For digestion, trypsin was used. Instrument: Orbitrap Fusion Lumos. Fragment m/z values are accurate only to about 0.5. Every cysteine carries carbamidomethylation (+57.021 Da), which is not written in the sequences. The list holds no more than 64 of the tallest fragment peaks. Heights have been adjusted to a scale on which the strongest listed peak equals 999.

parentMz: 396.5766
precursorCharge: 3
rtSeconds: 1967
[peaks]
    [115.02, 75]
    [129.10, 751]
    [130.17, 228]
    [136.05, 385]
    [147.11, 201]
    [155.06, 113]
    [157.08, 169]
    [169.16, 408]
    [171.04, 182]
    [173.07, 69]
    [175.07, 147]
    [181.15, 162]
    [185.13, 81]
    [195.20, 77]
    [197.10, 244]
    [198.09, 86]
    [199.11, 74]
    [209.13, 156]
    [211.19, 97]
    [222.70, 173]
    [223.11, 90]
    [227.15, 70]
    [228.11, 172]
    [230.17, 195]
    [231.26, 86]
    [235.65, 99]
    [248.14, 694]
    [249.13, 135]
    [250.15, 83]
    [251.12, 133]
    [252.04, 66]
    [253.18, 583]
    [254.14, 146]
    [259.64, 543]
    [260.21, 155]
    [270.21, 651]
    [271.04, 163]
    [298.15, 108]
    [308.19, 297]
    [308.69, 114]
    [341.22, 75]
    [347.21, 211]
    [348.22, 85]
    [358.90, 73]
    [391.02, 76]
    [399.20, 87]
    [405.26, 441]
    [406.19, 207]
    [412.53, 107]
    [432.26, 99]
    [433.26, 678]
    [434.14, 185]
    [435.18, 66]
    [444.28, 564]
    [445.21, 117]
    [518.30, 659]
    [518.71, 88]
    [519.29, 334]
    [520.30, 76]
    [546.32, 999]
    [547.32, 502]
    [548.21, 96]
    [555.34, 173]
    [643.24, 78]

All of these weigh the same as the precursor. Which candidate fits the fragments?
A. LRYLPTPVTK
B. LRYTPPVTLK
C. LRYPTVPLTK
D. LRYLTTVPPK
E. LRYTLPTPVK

Option A, LRYLPTPVTK. Matching the b and y ions to the spectrum gives 10 for A, 8 for B, 6 for C, 8 for D and 7 for E.

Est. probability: 99%
Ion assignments: b4 (546.32), y1-H2O (129.10), y2 (248.14), b3 (433.26), b2 (270.21), b2-NH3 (253.18), y4 (444.28), a3 (405.26), immonium Y (136.05), y3 (347.21), y1 (147.11), y2-H2O (230.17), b3 13C (434.14), y4 13C (445.21), y9 3+ (358.90)